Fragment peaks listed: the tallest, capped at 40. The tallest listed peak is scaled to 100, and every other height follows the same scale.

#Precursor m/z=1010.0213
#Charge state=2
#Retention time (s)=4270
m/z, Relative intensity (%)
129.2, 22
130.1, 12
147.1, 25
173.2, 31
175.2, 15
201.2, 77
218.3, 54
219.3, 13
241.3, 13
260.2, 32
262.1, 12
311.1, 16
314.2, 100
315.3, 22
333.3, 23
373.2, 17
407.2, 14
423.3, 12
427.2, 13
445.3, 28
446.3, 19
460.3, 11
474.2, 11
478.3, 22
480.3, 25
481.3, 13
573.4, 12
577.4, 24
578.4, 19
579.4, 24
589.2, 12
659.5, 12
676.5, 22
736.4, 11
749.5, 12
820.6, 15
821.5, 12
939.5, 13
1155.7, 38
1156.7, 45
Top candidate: SLIMQYQPTHAAVVFDAK
Match confidence: 0.99
Modified residues: none | Calculated mass: 2018.0295 Da | Bonds covered: 13 of 17 | Neutral mass: 2018.028 Da | Residues whose order the peaks leave open: S1-L2, P8-H10, A12-V13
Annotated peaks: {"y1 +K": 147.1, "y2 +A": 218.3, "y3 +D": 333.3, "y4 +F": 480.3, "y5 +V": 579.4, "y7 +AV": 749.5, "y8 +A": 820.6, "y11 +PTH": 1155.7, "b2 +SL": 201.2, "b3 +I": 314.2, "b4 +M": 445.3, "b5 +Q": 573.4, "b6 +Y": 736.4, "y1-H2O": 129.2, "y9-H2O": 939.5, "b4-H2O": 427.2, "a2": 173.2}

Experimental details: Sample species: Salmonella phage SPN3US. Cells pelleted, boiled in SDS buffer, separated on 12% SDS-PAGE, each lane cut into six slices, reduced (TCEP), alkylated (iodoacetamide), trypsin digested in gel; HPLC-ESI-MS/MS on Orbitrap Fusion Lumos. Conditions of this sample: material: cells; medium: M9CA medium with glucose. Protease: trypsin. The peptides were measured on Orbitrap Fusion Lumos. Expect fragment mass errors of up to 0.5 m/z.